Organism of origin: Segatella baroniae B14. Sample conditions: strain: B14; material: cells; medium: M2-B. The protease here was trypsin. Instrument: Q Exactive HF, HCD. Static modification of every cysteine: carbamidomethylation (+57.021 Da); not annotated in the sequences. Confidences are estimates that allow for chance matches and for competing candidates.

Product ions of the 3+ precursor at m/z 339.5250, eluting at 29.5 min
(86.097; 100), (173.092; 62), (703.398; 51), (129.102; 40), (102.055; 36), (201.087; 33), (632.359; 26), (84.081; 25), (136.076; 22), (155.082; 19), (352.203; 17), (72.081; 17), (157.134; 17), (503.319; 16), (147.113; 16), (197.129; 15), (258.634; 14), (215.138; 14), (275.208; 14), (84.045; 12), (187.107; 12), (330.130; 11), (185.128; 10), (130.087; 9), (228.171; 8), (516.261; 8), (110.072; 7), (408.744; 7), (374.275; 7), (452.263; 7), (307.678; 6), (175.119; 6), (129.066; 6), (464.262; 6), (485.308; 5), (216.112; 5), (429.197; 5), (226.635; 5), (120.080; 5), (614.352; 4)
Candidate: AEIAEEVKK
Posterior probability: 0.99
Calculated mass: 1015.5550 Da
Precursor mass error: -1.8 ppm
Neutral mass: 1015.553 Da
Stretches of unproven order: A1-E2
Assigned peaks: immonium V (72.081), immonium E-H2O (84.045), immonium K-NH3 (84.081), immonium L/I (86.097), immonium E (102.055), y1-H2O (129.102), y1-NH3 (130.087), y1 (147.113), internal IA-CO (157.134), a2 (173.092), internal IA (185.128), b2 (201.087), internal VK (228.171), y2 (275.208), y5-H2O^2+ (307.678), internal AEE (330.130), y6^2+ (352.203), y3 (374.275), y7^2+ (408.744), internal AEEV (429.197), y8-H2O^2+ (464.262), y4-H2O (485.308), y4 (503.319), y5-H2O (614.352), y5 (632.359), y6 (703.398)